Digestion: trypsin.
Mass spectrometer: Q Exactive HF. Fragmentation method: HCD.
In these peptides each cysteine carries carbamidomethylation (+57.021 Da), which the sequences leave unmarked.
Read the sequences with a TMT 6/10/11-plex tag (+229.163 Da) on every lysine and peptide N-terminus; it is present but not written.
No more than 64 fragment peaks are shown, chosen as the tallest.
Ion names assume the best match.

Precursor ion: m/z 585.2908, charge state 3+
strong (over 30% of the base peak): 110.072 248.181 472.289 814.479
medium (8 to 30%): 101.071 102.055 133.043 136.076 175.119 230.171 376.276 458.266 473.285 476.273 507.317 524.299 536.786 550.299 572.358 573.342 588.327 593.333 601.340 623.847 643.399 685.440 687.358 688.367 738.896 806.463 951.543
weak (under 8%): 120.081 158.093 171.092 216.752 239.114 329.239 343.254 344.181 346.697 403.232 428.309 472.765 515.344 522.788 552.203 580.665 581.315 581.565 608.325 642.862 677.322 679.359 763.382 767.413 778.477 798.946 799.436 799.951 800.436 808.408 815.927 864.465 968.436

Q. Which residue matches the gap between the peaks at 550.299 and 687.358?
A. A residue mass of 137.059, that of histidine (H), matches the observed gap of 137.059.

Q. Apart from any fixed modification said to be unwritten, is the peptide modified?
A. Modifications to report: none.

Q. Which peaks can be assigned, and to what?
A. {"175.119": "y1 +R", "403.232": "y3 +LD", "550.299": "y4 +F", "687.358": "y5 +H", "344.181": "y5++", "608.325": "b3 +YSQ", "679.359": "b4 +A", "808.408": "b5 +E", "968.436": "b6 +C", "158.093": "y1-NH3", "101.071": "imm. Q", "102.055": "imm. E", "110.072": "imm. H", "120.081": "imm. F", "133.043": "imm. C(cam)", "136.076": "imm. Y", "230.171": "cleaved tag"}

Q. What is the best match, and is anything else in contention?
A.
1) YSQAECVHFLDR - 99%